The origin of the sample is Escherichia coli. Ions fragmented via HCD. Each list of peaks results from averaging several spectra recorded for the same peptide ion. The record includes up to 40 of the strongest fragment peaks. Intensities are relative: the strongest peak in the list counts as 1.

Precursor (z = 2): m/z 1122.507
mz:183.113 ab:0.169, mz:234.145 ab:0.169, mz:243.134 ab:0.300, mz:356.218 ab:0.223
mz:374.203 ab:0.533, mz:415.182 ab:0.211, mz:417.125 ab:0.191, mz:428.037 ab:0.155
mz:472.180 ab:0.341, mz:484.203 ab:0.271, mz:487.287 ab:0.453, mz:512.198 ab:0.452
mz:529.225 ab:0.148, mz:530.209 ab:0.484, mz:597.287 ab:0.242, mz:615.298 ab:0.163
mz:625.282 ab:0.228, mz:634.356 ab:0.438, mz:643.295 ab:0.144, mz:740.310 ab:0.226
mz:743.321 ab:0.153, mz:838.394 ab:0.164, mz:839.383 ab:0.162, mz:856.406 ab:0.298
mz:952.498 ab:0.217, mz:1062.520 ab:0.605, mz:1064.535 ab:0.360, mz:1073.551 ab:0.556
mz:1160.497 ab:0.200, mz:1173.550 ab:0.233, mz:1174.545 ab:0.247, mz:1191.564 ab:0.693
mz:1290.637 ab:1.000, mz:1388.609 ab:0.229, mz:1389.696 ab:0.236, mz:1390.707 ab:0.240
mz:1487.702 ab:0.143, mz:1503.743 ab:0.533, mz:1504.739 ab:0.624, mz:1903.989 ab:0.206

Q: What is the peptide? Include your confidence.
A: LGEDN[+0.9840]INVVEGNEQFIS[+79.9663]ASK (prob. 0.85); else LGEDN[+0.9840]INVVEGNEQFISAS[+79.9663]K (prob. 0.15)
These differ only in where the modification sits.

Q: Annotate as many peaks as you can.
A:
y2: 234.15
y4-H3PO4: 374.20
b4: 415.18
int. GEDN[+0.9840]: 417.13
y4: 472.18
y5-H3PO4: 487.29
b5-H2O: 512.20
b5: 530.21
a6: 615.30
b6-H2O: 625.28
y6-H3PO4: 634.36
b6: 643.30
b7-NH3: 740.31
b8-H2O: 838.39
b8-NH3: 839.38
b8: 856.41
y10-H3PO4: 1062.52
y10: 1160.50
y11-H3PO4: 1191.56
y12-H3PO4: 1290.64
y12: 1388.61
y13-H3PO4: 1389.70
y13-H3PO4+i: 1390.71
y14-H3PO4: 1503.74
y14-H3PO4+i: 1504.74

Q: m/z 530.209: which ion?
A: The peak at m/z 530.209 is the ion b5, which here means the first 5 residues (LGEDN), charge 1+.

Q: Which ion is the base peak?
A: It is y12-H3PO4 at m/z 1290.637: the last 12 residues (VEGNEQFISASK), charge 1+ after loss of phosphoric acid.

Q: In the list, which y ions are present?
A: y2, y4, y10 and y12.